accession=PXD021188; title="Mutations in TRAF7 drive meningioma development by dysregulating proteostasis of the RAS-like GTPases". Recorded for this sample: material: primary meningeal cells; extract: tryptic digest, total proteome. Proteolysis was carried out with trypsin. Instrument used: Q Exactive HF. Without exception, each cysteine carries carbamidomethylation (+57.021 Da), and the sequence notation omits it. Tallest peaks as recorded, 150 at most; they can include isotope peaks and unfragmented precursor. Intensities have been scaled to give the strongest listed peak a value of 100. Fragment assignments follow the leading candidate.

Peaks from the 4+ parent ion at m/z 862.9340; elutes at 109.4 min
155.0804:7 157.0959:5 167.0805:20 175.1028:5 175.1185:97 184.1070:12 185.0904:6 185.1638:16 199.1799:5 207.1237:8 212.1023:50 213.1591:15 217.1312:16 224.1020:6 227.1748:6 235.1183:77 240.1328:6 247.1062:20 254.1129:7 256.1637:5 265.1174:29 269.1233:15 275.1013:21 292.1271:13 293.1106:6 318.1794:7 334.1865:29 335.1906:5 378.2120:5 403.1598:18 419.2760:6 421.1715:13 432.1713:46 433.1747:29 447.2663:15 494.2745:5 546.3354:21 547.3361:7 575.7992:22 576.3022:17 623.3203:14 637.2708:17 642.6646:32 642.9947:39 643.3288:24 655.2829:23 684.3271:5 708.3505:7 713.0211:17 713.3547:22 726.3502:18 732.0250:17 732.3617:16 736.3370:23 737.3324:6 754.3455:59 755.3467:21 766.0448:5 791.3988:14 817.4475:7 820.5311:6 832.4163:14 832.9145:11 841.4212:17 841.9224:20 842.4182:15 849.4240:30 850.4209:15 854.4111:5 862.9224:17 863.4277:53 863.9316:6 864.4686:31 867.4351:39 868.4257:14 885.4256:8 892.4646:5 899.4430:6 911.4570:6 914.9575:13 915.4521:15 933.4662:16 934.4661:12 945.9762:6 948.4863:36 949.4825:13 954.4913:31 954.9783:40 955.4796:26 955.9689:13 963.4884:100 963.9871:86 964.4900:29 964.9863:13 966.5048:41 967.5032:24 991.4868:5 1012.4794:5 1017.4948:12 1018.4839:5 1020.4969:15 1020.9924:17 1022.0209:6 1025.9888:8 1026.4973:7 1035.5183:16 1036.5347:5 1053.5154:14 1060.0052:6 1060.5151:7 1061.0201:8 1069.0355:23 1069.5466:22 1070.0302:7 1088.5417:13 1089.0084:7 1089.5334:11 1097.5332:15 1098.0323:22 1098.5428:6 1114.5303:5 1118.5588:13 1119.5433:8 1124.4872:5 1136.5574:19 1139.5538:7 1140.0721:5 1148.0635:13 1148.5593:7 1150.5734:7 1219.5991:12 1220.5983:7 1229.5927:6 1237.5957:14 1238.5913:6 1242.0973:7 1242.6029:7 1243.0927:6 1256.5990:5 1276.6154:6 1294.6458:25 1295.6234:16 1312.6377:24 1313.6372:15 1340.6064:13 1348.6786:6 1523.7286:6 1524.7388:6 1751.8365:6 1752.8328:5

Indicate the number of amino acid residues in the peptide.
29 residues in total.

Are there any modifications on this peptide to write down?
None.

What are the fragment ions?
| m/z | ion |
|---|---|
| 175.12 | y1 +R |
| 494.27 | y3 +YR |
| 623.32 | y4 +E |
| 1150.57 | y8 |
| 575.80 | y8(2+) |
| 841.42 | y13(2+) |
| 914.96 | y14(2+) +F |
| 963.49 | y15(2+) +P |
| 642.66 | y15(3+) |
| 1020.50 | y16(2+) +N |
| 1069.04 | y17(2+) +P |
| 713.02 | y17(3+) |
| 1097.53 | y18(2+) +G |
| 732.03 | y18(3+) |
| 1148.06 | y19(2+) +T |
| 1242.10 | y21(2+) +ST |
| 293.11 | b2 +EY |
| 421.17 | b3 +Q |
| 655.28 | b5 +PH |
| 754.35 | b6 +V |
| 867.44 | b7 +I |
| 966.50 | b8 +V |
| 1053.52 | b9 +S |
| 1312.64 | b12 +TTG |
| 1523.73 | b14 +PN |
| 1348.68 | y10-18 |
| 832.42 | y13-18(2+) |
| 954.49 | y15-18(2+) |
| 954.98 | y15-17(2+) |
| 1060.01 | y17-18(2+) |
| 1088.54 | y18-18(2+) |
| 1089.01 | y18-17(2+) |
| 1139.55 | y19-17(2+) |
| 275.10 | b2-18 |
| 403.16 | b3-18 |
| 637.27 | b5-18 |
| 736.34 | b6-18 |
| 849.42 | b7-18 |
| 948.49 | b8-18 |
| 1035.52 | b9-18 |
| 1136.56 | b10-18 |
| 1237.60 | b11-18 |
| 1294.65 | b12-18 |
| 1295.62 | b12-17 |
| 1219.60 | b22-17(2+) |
| 265.12 | a2 |
| 726.35 | a6 |
| 862.92 | precursor(4+) |
| 155.08 | GP internal |
| 184.11 | PN-28 internal |
| 185.16 | VI-28 internal |
| 207.12 | PH-28 internal |
| 212.10 | PN internal |
| 213.16 | VI internal |
| 235.12 | PH internal |
| 269.12 | GPN internal |
| 292.13 | YQ internal |
| 334.19 | PHV internal |
| 447.27 | PHVI internal |
| 546.34 | PHVIV internal |
| 335.19 | PHV internal isotope |
| 547.34 | PHVIV internal isotope |
| 576.30 | y8(2+) isotope |
| 642.99 | y15(3+) isotope |
| 643.33 | y15(3+) 2nd isotope |
| 713.35 | y17(3+) isotope |
| 732.36 | y18(3+) isotope |
| 755.35 | b6 isotope |
| 832.91 | y13-18(2+) isotope |
| 841.92 | y13(2+) isotope |
| 842.42 | y13(2+) 2nd isotope |
| 850.42 | b7-18 isotope |
| 915.45 | y14(2+) isotope |
| 949.48 | b8-18 isotope |
| 955.48 | y15-17(2+) isotope |
| 963.99 | y15(2+) isotope |
| 964.49 | y15(2+) 2nd isotope |
| 964.99 | y15(2+) 3rd isotope |
| 967.50 | b8 isotope |
| 1020.99 | y16(2+) isotope |
| 1060.52 | y17-18(2+) isotope |
| 1061.02 | y17-18(2+) 2nd isotope |
| 1069.55 | y17(2+) isotope |
| 1098.03 | y18(2+) isotope |
| 1098.54 | y18(2+) 2nd isotope |
| 1148.56 | y19(2+) isotope |
| 1238.59 | b11-18 isotope |
| 1242.60 | y21(2+) isotope |
| 1313.64 | b12 isotope |
| 1524.74 | b14 isotope |

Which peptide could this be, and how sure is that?
1) EYQPHVIVSTTGPNPFTTLTDRELEEYRR, probability 99%

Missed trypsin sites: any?
The peptide has 2, after R22 and R28.

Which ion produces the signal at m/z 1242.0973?
m/z 1242.0973 = y21(2+); the last 21 residues (STTGPNPFTTLTDRELEEYRR), charge 2+.

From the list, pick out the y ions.
y1, y3, y4, y8, y13, y14, y15, y16, y17, y18, y19 and y21.

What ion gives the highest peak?
m/z 963.4884: y15(2+), the last 15 residues (PFTTLTDRELEEYRR), charge 2+.